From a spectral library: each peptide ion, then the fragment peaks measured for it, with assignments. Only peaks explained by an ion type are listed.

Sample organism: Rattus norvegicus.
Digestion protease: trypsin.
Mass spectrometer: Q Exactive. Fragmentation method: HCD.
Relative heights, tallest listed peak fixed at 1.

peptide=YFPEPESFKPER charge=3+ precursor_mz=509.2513
175.119 (0.41) [y1]
199.108 (0.75) [int PE-CO]
227.103 (0.59) [int PE]
283.144 (1.00) [a2]
311.138 (0.08) [b2]
314.134 (0.09) [int PES]
382.208 (0.07) [y6++]
401.214 (0.41) [y3]
405.871 (0.06) [y10+++]
453.194 (0.08) [int PEPE]
495.256 (0.65) [y8++]
550.773 (0.11) [y9-H2O++]
589.298 (0.06) [int PESFK]
676.377 (0.12) [y5]
763.410 (0.37) [y6]
892.452 (0.16) [y7]
989.504 (0.77) [y8]
Probability: 99%